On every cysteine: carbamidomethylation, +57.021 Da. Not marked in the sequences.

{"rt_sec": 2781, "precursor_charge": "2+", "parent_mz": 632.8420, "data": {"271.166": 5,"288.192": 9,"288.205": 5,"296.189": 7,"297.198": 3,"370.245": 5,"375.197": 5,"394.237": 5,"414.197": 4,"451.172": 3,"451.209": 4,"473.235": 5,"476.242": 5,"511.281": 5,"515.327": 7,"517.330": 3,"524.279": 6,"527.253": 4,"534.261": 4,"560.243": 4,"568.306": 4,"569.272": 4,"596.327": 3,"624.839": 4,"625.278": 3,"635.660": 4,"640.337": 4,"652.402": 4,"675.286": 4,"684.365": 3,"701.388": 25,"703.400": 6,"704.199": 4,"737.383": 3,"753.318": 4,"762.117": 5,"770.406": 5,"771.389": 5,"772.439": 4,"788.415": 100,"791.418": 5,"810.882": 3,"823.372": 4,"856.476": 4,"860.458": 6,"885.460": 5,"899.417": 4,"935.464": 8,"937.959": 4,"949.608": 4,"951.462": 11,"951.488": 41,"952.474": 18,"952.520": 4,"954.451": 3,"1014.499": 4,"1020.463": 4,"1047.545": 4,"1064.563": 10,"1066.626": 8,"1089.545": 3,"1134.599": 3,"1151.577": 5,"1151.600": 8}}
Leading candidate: LSLYSGENLLR [secure, 99%]
Molecular formula: C56H93N15O18 | Monoisotopic mass: 1263.6823 Da | Mass error: -10.2 ppm | Intensity explained: 51% | Cleavages seen: 7 of 10 | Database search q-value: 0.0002 | Observed mass: 1263.669 Da
Annotation:
| m/z | ion |
|---|---|
| 288.21 | y2 |
| 515.33 | y4 |
| 701.39 | y6 |
| 788.42 | y7 |
| 951.49 | y8 |
| 476.24 | y8^2 |
| 1064.56 | y9 |
| 1151.60 | y10 |
| 684.37 | y6-NH3 |
| 770.41 | y7-H2O |
| 771.39 | y7-NH3 |
| 1047.55 | y9-NH3 |
| 524.28 | y9-NH3^2 |
| 1134.60 | y10-NH3 |
| 296.19 | b3-H2O |
| 414.20 | int. GENL |

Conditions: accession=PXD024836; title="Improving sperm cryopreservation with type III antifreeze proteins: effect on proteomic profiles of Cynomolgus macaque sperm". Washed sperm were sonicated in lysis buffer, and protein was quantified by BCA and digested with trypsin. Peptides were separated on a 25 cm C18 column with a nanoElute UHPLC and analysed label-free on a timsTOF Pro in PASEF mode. Recorded for this sample: organism: Macaca fascicularis; material: sperm. Protein digestion was performed with trypsin. Instrument: timsTOF Pro.